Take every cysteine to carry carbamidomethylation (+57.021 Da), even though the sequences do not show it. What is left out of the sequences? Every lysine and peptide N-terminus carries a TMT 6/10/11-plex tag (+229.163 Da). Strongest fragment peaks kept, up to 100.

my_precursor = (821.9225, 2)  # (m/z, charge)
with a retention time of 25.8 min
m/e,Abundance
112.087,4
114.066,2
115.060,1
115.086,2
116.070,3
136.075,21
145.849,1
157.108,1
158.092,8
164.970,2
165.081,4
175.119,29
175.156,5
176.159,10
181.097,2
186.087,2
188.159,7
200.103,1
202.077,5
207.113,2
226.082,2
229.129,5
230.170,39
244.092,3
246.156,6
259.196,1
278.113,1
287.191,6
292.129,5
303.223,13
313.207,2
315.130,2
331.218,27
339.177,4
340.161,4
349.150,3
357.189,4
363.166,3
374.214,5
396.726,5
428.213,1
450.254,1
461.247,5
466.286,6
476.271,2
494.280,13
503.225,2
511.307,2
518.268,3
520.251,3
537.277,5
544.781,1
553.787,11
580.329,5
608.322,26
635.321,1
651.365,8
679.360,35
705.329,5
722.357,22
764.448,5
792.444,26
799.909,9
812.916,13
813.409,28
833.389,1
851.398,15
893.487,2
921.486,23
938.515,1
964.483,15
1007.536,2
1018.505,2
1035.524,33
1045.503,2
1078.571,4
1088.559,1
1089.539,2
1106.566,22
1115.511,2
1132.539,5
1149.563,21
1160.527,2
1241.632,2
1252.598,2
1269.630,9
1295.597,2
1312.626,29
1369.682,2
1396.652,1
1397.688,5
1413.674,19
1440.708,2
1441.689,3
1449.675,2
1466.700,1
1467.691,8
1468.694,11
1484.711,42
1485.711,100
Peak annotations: y1 (175.12), y2 (246.16), y3 (374.21), y4 (537.28), y6 (722.36), y7 (851.40), y8 (964.48), y9++ (518.27), y10 (1149.56), y11 (1312.63), b1 (331.22), b2 (494.28), b3 (608.32), b4 (679.36), b5 (792.44), b6 (921.49), b7 (1035.52), b8 (1106.57), b9 (1269.63), b10 (1397.69), y1-H2O (157.11), y1-NH3 (158.09), y2-NH3 (229.13), y3-NH3 (357.19), y4-NH3 (520.25), y6-NH3 (705.33), y7-H2O (833.39), y10-NH3 (1132.54), y11-NH3 (1295.60), b2-H2O (476.27), b7-NH3 (1018.51), b8-H2O (1088.56), b8-NH3 (1089.54), b9-NH3 (1252.60), a1 (303.22), a2 (466.29), a3 (580.33), a4 (651.37), a5 (764.45), a6 (893.49), a7 (1007.54), a8 (1078.57), a9 (1241.63), prec-H2O++ (812.92), prec-NH3++ (813.41), internal-NA (186.09), internal-QA (200.10), internal-EN-H2O (226.08), internal-EN (244.09), internal-YN (278.11), internal-YQ (292.13), internal-ENA (315.13), internal-YNA (349.15), internal-AYQ (363.17), internal-NAIE (428.21), imm R-NH3 (112.09), imm Y (136.08), cleaved tag (230.17)
Peptide matches:
1. TYNAIENAYQAR (99%)
Mods: only the fixed ones
Monoisotopic mass: 1641.8314 Da
Precursor error: -0.6 ppm
Intensity explained: 66%
Protein: RNA ligase (ATP) (EU348_14590, A0A411DPP0)
Order not fixed by the main ion series: none

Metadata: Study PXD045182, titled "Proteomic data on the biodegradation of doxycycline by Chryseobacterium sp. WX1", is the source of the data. Organism(s): Chryseobacterium sp. P567. Recorded for this sample: strain: WX1; material: cells; time: 24 h; medium: doxycycline degradation medium. Digestion enzyme: trypsin. The mass spectrometer used was Orbitrap Exploris 480, with HCD as the fragmentation method.